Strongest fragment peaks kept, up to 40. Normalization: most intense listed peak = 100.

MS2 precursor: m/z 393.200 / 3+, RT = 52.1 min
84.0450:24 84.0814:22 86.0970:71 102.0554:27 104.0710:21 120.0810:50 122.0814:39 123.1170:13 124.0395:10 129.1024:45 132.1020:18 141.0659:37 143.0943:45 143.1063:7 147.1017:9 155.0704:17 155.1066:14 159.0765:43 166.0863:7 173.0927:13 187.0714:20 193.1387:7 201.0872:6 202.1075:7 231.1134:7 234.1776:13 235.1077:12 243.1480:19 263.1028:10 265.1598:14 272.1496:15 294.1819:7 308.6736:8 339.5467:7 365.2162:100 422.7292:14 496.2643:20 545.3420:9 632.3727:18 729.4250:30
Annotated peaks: y1 = 132.1020, y4 = 545.3420, y5 = 632.3727, y6 = 729.4250, y6^2 = 365.2162, y7^2 = 422.7292, y8^2 = 496.2643, b2 = 187.0714, a2 = 159.0765, FD-CO internal = 235.1077, FD internal = 263.1028, imm. E-H2O = 84.0450, imm. K-NH3 = 84.0814, imm. L/I = 86.0970, imm. E = 102.0554, imm. F = 120.0810
Likeliest peptide: GEFDPSKERL (prob. 99%)
Chemical formula: C51H80N14O18
Bonds covered: 6 of 9
Protein match: Coiled-coil domain-containing protein 106 (CCDC106, Q9BWC9)
Position in protein: 234-243
Organism: Homo sapiens
Observed mass: 1176.578 Da
Order not fixed by the main ion series: G1-E2, K7-R9

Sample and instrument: The sample comes from Homo sapiens. Undigested sample; no protease applied. Acquired on Q Exactive with HCD.